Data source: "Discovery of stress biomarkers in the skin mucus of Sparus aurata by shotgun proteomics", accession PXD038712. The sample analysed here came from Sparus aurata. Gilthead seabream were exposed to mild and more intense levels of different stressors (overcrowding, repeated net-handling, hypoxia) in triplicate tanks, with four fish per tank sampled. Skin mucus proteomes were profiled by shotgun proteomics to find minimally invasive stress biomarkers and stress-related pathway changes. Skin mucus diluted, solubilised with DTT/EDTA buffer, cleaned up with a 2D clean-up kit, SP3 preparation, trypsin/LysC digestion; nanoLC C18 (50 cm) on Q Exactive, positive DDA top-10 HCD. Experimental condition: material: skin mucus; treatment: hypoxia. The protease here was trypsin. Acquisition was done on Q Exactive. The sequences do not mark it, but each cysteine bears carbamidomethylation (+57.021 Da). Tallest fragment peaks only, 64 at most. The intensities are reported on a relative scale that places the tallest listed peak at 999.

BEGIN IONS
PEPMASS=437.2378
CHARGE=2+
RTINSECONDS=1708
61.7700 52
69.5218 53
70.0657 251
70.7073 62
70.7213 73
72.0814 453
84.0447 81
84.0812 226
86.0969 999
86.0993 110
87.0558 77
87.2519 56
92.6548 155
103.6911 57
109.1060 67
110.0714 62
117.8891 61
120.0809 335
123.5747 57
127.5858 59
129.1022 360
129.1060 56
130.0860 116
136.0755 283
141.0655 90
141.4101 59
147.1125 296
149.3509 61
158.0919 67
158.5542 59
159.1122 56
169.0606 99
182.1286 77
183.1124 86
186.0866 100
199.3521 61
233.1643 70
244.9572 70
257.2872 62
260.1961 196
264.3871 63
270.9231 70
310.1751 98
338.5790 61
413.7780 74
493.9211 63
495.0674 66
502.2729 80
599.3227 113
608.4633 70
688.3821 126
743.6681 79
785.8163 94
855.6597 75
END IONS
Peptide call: ANGELELK, 85%
Formula: C37H64N10O14
Intensity explained: 40%
Bond coverage: 3 of 7
Peak assignments:
E-H2O immonium	84.0447
K-NH3 immonium	84.0812
L/I immonium	86.0969
N immonium	87.0558
y1-H2O	129.1022
y1-NH3	130.0860
y1	147.1125
a2	158.0919
b2-NH3	169.0606
b2	186.0866
y2	260.1961
y6	688.3821